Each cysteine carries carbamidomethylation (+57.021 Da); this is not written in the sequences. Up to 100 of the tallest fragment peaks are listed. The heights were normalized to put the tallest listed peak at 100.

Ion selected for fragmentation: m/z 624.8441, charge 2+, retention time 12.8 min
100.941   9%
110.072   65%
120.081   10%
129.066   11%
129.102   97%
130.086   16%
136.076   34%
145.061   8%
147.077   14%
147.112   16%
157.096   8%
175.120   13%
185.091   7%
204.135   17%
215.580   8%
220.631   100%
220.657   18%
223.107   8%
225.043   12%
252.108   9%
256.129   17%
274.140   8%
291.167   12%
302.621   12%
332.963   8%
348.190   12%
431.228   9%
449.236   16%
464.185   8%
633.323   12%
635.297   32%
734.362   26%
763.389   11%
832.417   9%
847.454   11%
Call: KTTAIVGETGSGK (almost certain, 99%)
PTMs: none | Formula: C52H93N15O20 | Residues the ladder does not order: K1-A4, G7-E8
Interpreted peaks: 129.10 y1-H2O, 130.09 y1-NH3, 147.11 y1, 204.14 y2, 274.14 y3-NH3, 291.17 y3, 348.19 y4, 431.23 y5-H2O, 449.24 y5, 635.30 y7, 734.36 y8, 847.45 y9

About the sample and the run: The sample was obtained from Plasmodium falciparum 3D7. Conditions of this sample: genotype: episomal PfRbx1-myc expression; treatment: Myc-Trap immunoprecipitation; extract: anti-Myc immunoprecipitate eluate. The sample was digested using trypsin. Fragmentation by HCD; spectra measured on Q Exactive HF.